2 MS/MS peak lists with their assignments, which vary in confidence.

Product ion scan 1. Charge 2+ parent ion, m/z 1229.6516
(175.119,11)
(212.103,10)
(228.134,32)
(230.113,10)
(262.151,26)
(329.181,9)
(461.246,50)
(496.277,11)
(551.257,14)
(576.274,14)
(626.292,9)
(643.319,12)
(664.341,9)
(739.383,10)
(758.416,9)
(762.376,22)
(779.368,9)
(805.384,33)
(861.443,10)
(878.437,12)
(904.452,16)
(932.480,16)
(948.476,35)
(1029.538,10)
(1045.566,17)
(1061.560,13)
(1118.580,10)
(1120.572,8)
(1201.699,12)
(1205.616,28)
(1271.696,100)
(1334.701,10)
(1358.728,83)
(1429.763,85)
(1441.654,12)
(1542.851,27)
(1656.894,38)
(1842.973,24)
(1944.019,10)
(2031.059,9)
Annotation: 175.119 = y1; 461.246 = y4; 576.274 = y5; 762.376 = y7; 861.443 = y8; 948.476 = y9; 1061.560 = y10; 1271.696 = y12; 1358.728 = y13; 1429.763 = y14; 1542.851 = y15; 1656.894 = y16; 1842.973 = y17; 1944.019 = y18; 2031.059 = y19; 228.134 = b2; 1029.538 = b9; 212.103 = internal TQ-H2O; 230.113 = internal TQ
Match: LNVTSTWNLASPLLSVSVDGTQR
P(correct): 0.99
Error: +0.9 ppm
Protein: Propionyl-CoA carboxylase alpha chain, mitochondrial (PCCA, P05165)
Observed mass: 2457.289 Da
Residues whose order the peaks leave open: L1-N2, V3-T4, P12-L13, S17-V18, G20-Q22

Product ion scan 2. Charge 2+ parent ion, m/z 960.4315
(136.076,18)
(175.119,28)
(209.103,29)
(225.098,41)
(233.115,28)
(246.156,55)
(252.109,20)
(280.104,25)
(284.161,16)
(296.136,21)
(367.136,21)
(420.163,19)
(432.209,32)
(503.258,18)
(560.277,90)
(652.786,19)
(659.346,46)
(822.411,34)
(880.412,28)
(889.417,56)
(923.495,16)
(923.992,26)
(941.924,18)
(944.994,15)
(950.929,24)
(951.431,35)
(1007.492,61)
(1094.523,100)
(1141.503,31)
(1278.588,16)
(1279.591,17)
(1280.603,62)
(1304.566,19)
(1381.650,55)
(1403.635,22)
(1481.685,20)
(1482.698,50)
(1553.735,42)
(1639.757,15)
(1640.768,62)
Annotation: none
Match: no confident match
Observed mass: 1918.848 Da

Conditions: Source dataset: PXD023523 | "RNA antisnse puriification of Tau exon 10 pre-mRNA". The biological source of the sample is Homo sapiens. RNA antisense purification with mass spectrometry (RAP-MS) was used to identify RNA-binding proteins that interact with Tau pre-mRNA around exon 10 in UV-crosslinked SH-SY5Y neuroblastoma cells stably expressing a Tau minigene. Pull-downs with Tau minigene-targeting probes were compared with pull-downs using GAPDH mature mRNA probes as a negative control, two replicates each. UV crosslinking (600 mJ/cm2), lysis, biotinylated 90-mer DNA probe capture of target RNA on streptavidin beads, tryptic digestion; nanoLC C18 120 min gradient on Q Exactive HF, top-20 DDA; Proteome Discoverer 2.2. Sample details: strain: SH-SY5Y; material: cells; genotype: stably expressing Tau minigene; treatment: GAPDH mRNA probe pull-down (control); extract: RNA antisense purification after UV crosslinking. Cleavage enzyme: trypsin. Instrument: Q Exactive HF; fragmentation: HCD.